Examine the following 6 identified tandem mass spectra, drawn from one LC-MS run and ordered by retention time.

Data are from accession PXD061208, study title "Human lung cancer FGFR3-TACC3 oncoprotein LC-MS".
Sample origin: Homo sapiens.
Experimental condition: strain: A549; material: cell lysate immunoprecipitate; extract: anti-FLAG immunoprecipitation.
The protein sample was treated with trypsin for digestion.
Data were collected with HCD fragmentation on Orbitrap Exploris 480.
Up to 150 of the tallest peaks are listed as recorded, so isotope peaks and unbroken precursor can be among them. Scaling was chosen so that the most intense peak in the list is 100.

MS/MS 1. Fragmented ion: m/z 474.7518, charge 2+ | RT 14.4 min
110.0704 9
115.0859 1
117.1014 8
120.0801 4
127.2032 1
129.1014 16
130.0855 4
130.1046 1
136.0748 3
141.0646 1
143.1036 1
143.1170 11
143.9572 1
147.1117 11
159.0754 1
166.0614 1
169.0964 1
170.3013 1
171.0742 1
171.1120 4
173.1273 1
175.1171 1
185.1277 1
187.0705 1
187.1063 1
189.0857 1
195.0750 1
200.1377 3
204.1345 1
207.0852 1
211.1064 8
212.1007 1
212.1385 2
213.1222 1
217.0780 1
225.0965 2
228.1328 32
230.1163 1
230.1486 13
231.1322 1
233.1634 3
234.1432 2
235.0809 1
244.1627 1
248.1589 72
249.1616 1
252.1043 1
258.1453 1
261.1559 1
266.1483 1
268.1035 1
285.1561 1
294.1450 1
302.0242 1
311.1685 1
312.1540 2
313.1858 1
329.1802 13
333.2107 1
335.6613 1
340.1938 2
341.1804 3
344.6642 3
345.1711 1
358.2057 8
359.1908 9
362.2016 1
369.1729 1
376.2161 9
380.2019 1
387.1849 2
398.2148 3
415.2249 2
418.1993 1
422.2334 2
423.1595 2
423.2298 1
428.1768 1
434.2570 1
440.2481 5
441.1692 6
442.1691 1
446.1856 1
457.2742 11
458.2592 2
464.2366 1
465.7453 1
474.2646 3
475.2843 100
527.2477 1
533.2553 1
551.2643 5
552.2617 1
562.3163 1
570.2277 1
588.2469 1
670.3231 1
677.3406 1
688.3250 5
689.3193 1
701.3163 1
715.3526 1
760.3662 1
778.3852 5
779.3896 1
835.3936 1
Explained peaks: 129.1014 y1-H2O | 130.0855 y1-NH3 | 130.1046 y1-H2O isotope | 143.1170 a2 | 147.1117 y1 | 171.1120 b2 | 234.1432 y2 | 244.1627 a3 | 333.2107 y3 | 359.1908 a4 | 369.1729 b4-H2O | 387.1849 b4 | 434.2570 y4 | 465.7453 precursor-H2O^2+ | 562.3163 y5 | 677.3406 y6 | 715.3526 b7 | 778.3852 y7 | 779.3896 y7 isotope
Putative IDs:
  AVTDQTVSK (90%)
Calculated monoisotopic mass: 947.4924 Da; Intensity explained: 16%; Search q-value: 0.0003; Neutral mass: 947.489 Da
Probably co-isolated: LFHSTDTK [z=2] - 248.1589 y2 | 261.1559 b2 | 398.2148 b3 | 551.2643 y5 | 688.3250 y6 | 701.3163 b6 | 835.3936 y7

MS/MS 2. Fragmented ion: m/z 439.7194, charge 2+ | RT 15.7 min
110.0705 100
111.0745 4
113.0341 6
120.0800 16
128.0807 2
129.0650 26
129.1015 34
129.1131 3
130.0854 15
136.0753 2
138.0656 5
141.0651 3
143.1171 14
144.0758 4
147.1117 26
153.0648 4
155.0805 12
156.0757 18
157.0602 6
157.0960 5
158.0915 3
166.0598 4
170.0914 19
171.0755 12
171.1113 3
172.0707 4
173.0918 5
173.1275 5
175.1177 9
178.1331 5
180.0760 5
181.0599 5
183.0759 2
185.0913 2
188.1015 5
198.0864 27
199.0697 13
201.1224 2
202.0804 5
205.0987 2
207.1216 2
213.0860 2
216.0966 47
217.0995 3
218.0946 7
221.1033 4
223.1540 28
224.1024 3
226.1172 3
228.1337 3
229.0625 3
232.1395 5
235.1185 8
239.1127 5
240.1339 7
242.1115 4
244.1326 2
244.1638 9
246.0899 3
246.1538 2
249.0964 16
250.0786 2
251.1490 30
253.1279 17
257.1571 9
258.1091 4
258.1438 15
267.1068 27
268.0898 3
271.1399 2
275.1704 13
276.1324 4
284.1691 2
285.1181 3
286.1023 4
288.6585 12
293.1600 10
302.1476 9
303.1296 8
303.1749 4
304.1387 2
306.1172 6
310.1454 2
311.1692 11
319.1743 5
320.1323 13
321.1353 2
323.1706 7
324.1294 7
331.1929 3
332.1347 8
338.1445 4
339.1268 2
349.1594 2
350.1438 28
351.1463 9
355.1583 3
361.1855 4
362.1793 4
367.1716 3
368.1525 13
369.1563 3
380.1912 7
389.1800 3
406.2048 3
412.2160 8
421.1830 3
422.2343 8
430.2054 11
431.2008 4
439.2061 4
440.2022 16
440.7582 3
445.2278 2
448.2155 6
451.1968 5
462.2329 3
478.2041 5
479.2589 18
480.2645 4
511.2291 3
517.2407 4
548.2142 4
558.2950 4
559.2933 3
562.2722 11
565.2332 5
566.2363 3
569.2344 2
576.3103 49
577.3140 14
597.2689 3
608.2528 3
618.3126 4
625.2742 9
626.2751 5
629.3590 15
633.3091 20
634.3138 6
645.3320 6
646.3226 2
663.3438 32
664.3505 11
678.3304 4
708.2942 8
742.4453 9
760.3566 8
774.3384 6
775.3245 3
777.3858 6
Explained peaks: 120.0800 imm. F | 129.1015 y1-H2O | 130.0854 y1-NH3 | 147.1117 y1 | 188.1015 a2 | 198.0864 b2-H2O | 199.0697 b2-NH3 | 216.0966 b2 | 217.0995 b2 isotope | 224.1024 internal SPG-H2O | 240.1339 y4^2+ | 242.1115 internal SPG | 257.1571 y2-H2O | 258.1438 y2-NH3 | 275.1704 y2 | 285.1181 b3-H2O | 286.1023 b3-NH3 | 288.6585 y5^2+ | 302.1476 internal PGF | 303.1296 b3 | 323.1706 y6-H2O^2+ | 380.1912 y7-H2O^2+ | 389.1800 internal SPGF | 422.2343 y3 | 430.2054 internal PGFQ | 462.2329 y4-NH3 | 479.2589 y4 | 480.2645 y4 isotope | 576.3103 y5 | 577.3140 y5 isotope | 645.3320 y6-H2O | 646.3226 y6-NH3 | 663.3438 y6 | 664.3505 y6 isotope | 760.3566 y7-NH3 | 777.3858 y7
Putative IDs:
  TNSPGFQK (99%)
Calculated monoisotopic mass: 877.4294 Da; Intensity explained: 35%; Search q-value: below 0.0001; Neutral mass: 877.424 Da

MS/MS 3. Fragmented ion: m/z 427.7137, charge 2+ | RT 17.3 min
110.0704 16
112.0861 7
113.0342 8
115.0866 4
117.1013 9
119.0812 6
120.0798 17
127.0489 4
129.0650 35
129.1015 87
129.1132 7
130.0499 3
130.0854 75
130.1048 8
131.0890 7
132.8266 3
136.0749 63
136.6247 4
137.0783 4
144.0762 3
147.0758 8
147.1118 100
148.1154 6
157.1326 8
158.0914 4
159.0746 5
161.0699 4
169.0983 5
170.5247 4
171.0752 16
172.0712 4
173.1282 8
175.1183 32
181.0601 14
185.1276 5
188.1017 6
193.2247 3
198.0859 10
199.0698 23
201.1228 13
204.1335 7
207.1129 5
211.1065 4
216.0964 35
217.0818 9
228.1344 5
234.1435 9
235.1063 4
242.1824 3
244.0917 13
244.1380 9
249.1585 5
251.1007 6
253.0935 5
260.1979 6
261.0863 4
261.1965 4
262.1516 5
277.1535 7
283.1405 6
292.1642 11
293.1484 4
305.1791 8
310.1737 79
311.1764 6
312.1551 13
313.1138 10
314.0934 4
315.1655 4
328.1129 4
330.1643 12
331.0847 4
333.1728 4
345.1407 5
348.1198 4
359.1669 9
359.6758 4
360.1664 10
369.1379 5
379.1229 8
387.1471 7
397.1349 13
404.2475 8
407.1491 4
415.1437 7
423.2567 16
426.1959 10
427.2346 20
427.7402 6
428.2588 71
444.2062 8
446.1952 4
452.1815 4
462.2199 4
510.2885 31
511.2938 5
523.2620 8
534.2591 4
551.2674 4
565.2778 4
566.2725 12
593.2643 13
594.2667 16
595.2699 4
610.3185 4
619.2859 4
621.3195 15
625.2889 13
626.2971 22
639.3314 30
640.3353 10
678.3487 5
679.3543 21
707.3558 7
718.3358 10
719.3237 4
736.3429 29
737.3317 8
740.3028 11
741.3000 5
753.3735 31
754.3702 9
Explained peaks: 129.1015 y1-H2O | 130.0854 y1-NH3 | 131.0890 y1-NH3 isotope | 136.0749 imm. Y | 137.0783 imm. Y isotope | 147.1118 y1 | 148.1154 y1 isotope | 173.1282 internal SL-CO | 188.1017 a2 | 198.0859 b2-H2O | 199.0698 b2-NH3 | 201.1228 internal SL | 216.0964 b2 | 217.0818 internal ES | 244.0917 internal NE | 249.1585 internal LY-CO | 277.1535 internal LY | 292.1642 y2-H2O | 293.1484 y2-NH3 | 310.1737 y2 | 311.1764 y2 isotope | 312.1551 internal ESL-H2O | 328.1129 b3-NH3 | 330.1643 internal ESL | 345.1407 b3 | 415.1437 b4-NH3 | 423.2567 y3 | 444.2062 internal NESL | 510.2885 y4 | 511.2938 y4 isotope | 621.3195 y5-H2O | 639.3314 y5 | 640.3353 y5 isotope | 736.3429 y6-NH3 | 753.3735 y6 | 754.3702 y6 isotope
Putative IDs:
  TNESLYK (99%)
Calculated monoisotopic mass: 853.4181 Da; Intensity explained: 52%; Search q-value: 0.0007; Neutral mass: 853.413 Da

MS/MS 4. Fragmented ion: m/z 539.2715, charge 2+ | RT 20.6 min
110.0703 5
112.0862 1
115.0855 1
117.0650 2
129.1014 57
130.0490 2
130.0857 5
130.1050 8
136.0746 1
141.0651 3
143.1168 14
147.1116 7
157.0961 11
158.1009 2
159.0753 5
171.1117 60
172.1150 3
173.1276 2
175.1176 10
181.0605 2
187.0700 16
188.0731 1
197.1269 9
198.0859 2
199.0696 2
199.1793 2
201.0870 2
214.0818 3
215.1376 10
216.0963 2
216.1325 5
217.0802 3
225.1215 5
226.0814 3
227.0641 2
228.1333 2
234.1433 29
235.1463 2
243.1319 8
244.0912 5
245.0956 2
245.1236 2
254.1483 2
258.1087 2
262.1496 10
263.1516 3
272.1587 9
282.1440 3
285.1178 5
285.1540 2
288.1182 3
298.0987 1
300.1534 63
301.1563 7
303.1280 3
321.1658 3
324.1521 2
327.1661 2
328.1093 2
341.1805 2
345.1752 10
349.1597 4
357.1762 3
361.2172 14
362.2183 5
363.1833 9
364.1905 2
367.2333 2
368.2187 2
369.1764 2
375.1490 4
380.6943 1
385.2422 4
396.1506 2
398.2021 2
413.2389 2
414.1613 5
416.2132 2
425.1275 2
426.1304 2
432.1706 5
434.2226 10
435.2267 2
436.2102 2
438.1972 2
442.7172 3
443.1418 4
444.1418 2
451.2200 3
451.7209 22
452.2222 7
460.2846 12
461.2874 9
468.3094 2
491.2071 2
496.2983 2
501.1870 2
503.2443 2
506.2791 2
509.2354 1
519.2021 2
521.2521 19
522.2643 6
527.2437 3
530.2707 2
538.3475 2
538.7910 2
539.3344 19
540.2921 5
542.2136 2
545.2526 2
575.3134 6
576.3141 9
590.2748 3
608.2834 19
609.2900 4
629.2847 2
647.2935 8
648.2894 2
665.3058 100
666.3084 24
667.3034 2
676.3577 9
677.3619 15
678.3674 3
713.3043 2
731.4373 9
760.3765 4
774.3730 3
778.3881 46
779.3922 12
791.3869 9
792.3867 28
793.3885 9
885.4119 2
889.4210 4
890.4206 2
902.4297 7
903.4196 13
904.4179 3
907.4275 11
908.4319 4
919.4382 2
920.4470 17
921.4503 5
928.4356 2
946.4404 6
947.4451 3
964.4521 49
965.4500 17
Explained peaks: 129.1014 y1-H2O | 130.0857 y1-NH3 | 130.1050 y1-H2O isotope | 141.0651 internal SA-H2O | 143.1168 a2 | 147.1116 y1 | 159.0753 internal SA | 171.1117 b2 | 172.1150 b2 isotope | 187.0700 internal GE | 188.0731 internal GE isotope | 199.0696 internal ES-H2O | 201.0870 internal AE | 215.1376 internal EL-CO | 216.1325 y2-H2O | 217.0802 internal ES | 225.1215 internal EL-H2O | 234.1433 y2 | 235.1463 y2 isotope | 243.1319 internal EL | 272.1587 a3 | 282.1440 b3-H2O | 288.1182 internal SAE | 300.1534 b3 | 301.1563 b3 isotope | 303.1280 internal GSSA | 324.1521 y7-H2O^2+ | 345.1752 y3-H2O | 357.1762 internal GELG | 363.1833 y3 | 364.1905 y3 isotope | 375.1490 internal SSAE | 380.6943 y8-H2O^2+ | 385.2422 a4 | 413.2389 b4 | 416.2132 y4-H2O | 434.2226 y4 | 435.2267 y4 isotope | 503.2443 y5-H2O | 521.2521 y5 | 530.2707 precursor-H2O^2+ | 590.2748 y6-H2O | 608.2834 y6 | 609.2900 y6 isotope | 647.2935 y7-H2O | 665.3058 y7 | 666.3084 y7 isotope | 760.3765 y8-H2O | 778.3881 y8 | 779.3922 y8 isotope | 889.4210 y9-H2O | 890.4206 y9-H2O isotope | 907.4275 y9 | 908.4319 y9 isotope | 946.4404 y10-H2O | 947.4451 y10-H2O isotope | 964.4521 y10 | 965.4500 y10 isotope
Putative IDs:
  LGELGSSAESK (99%)
Calculated monoisotopic mass: 1076.5350 Da; Intensity explained: 63%; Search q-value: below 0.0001; Neutral mass: 1076.528 Da
Probably co-isolated: GVQDTDVVSR [z=2] - 157.0961 b2 | 175.1176 y1 | 262.1496 y2 | 285.1540 b3 | 361.2172 y3 | 460.2846 y4 | 575.3134 y5 | 676.3577 y6 | 791.3869 y7 | 919.4382 y8

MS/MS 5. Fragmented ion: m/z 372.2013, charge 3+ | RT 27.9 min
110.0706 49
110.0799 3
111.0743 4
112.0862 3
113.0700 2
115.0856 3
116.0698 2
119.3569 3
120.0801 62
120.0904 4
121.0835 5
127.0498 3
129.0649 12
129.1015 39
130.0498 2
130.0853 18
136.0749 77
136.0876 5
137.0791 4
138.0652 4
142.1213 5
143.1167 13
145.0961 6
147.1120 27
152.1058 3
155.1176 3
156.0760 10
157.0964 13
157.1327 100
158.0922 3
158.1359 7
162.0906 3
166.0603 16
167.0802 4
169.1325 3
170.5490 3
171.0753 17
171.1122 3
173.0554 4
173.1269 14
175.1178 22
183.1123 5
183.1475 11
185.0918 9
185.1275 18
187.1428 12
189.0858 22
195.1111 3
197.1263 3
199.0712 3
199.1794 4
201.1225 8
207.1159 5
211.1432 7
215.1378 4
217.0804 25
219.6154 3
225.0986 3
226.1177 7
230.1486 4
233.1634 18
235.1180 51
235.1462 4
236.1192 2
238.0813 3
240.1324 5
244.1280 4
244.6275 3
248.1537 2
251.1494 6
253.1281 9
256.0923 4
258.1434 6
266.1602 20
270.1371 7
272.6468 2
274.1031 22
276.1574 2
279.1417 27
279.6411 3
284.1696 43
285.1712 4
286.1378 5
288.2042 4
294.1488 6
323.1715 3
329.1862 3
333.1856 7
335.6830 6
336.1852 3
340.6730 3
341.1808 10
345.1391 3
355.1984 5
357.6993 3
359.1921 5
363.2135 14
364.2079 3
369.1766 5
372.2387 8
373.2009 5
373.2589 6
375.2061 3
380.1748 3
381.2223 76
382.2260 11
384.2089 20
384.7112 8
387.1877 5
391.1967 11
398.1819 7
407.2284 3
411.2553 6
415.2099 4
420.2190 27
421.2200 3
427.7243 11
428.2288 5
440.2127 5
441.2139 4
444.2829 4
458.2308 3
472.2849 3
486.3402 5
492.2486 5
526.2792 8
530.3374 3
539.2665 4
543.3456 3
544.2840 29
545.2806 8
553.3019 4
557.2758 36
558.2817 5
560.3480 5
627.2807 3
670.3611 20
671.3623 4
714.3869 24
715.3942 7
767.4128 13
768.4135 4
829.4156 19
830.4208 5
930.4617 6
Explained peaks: 110.0706 imm. H | 111.0743 imm. H isotope | 112.0862 imm. R-NH3 | 120.0801 imm. F | 121.0835 imm. F isotope | 158.0922 y1-NH3 | 175.1178 y1 | 233.1634 a2 | 270.1371 y5-H2O^2+ | 279.1417 y5^2+ | 279.6411 y5^2+ isotope | 333.1856 y3 | 335.6830 y6^2+ | 336.1852 y6^2+ isotope | 375.2061 y7-H2O^2+ | 384.2089 y7^2+ | 384.7112 y7^2+ isotope | 420.2190 y4 | 421.2200 y4 isotope | 427.7243 y8^2+ | 428.2288 y8^2+ isotope | 492.2486 y9-H2O^2+ | 539.2665 y5-H2O | 557.2758 y5 | 558.2817 y5 isotope | 670.3611 y6 | 671.3623 y6 isotope | 767.4128 y7 | 768.4135 y7 isotope
Putative IDs:
  LFSPLHSGTR (99%)
Calculated monoisotopic mass: 1113.5931 Da; Intensity explained: 25%; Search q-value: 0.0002; Neutral mass: 1113.582 Da

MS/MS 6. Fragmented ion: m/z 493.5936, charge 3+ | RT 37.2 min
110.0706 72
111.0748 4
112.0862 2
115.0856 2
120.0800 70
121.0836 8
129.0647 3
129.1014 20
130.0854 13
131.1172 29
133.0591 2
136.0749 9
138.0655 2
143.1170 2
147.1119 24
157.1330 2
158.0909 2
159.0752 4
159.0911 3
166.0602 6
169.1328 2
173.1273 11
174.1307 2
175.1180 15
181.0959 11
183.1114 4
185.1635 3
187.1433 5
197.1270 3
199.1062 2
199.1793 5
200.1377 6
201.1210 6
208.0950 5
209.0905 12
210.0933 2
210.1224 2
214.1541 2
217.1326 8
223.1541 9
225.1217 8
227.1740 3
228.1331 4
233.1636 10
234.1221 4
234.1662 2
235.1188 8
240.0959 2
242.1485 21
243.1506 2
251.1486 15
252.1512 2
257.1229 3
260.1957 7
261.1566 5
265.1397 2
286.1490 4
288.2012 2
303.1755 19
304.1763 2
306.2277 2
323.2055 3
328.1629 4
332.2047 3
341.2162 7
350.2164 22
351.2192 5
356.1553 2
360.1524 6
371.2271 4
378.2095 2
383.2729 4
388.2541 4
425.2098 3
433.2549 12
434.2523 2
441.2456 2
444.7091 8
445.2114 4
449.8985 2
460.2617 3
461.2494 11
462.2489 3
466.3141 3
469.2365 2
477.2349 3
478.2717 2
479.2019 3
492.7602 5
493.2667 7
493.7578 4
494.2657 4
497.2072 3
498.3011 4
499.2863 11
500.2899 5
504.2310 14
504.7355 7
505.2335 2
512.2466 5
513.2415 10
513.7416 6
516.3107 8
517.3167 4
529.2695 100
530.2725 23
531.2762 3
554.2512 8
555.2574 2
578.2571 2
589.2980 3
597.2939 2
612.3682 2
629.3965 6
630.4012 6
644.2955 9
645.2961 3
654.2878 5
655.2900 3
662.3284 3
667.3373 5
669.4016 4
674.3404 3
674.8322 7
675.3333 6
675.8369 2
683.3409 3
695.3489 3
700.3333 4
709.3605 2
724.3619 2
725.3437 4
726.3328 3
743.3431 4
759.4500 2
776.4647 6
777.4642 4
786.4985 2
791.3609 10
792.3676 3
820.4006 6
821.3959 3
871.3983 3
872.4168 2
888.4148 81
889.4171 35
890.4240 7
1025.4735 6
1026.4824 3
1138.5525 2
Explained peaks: 110.0706 imm. H | 111.0748 imm. H isotope | 112.0862 imm. R-NH3 | 120.0800 imm. F | 121.0836 imm. F isotope | 158.0909 y1-NH3 | 175.1180 y1 | 200.1377 internal QV-CO | 214.1541 a2 | 223.1541 internal LH-CO | 225.1217 b2-NH3 | 228.1331 internal QV | 235.1188 internal HP | 242.1485 b2 | 243.1506 b2 isotope | 251.1486 internal LH | 252.1512 internal LH isotope | 265.1397 y4^2+ | 286.1490 y2-NH3 | 303.1755 y2 | 304.1763 y2 isotope | 323.2055 b3-H2O | 341.2162 b3 | 350.2164 internal VLH | 351.2192 internal VLH isotope | 360.1524 internal PFD | 444.7091 y7^2+ | 445.2114 y7^2+ isotope | 478.2717 internal QVLH | 497.2072 internal HPFD | 504.2310 y8-H2O^2+ | 504.7355 y8-H2O^2+ isotope | 505.2335 y8-H2O^2+ 2nd isotope | 512.2466 y4-NH3 | 513.2415 y8^2+ | 513.7416 y8^2+ isotope | 529.2695 y4 | 530.2725 y4 isotope | 531.2762 y4 2nd isotope | 644.2955 y5 | 645.2961 y5 isotope | 674.3404 y11-H2O^2+ | 674.8322 y11-NH3^2+ | 675.3333 y11-NH3^2+ isotope | 675.8369 y11-NH3^2+ 2nd isotope | 683.3409 y11^2+ | 791.3609 y6 | 792.3676 y6 isotope | 888.4148 y7 | 889.4171 y7 isotope | 890.4240 y7 2nd isotope | 1025.4735 y8 | 1026.4824 y8 isotope | 1138.5525 y9
Putative IDs:
  LQVLHPFDPEQR (99%)
Calculated monoisotopic mass: 1477.7678 Da; Intensity explained: 59%; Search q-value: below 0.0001; Neutral mass: 1477.759 Da